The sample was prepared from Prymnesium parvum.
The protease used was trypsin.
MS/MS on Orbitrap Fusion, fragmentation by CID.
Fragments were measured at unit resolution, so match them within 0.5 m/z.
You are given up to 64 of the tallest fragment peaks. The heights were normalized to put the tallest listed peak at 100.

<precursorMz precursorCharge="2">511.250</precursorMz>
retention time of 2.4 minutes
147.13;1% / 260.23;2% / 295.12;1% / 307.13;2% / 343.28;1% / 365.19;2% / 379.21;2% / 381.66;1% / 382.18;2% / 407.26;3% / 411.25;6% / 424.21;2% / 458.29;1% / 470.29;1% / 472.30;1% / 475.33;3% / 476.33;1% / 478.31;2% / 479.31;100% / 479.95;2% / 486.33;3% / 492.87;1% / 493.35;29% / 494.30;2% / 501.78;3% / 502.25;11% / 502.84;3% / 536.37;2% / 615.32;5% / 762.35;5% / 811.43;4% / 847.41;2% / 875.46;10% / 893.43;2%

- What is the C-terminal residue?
  K, that is, lysine.

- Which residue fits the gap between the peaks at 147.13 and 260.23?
  The residue mass of leucine or isoleucine (L/I) is 113.08, which matches the gap of 113.10.

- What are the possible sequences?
  AEREEM[Oxidation]LK
Estimated confidence: high

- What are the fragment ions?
  y1 (147.13), y2 (260.23), y3 (407.26), y4 (536.37), y6++ (411.25), b4 (486.33), b5 (615.32), b6 (762.35), b7 (875.46), parent-H2O++ (502.25)

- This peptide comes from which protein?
  Uncharacterized protein (AB1Y20_022173, A0AB34JIK0), residues 150 to 157.

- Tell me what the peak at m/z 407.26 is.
  The peak at m/z 407.26 belongs to y3, i.e. the last 3 residues (MLK), charge 1+.

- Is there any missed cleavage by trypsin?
  1, C-terminal to R3.

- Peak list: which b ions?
  b4, b5, b6 and b7.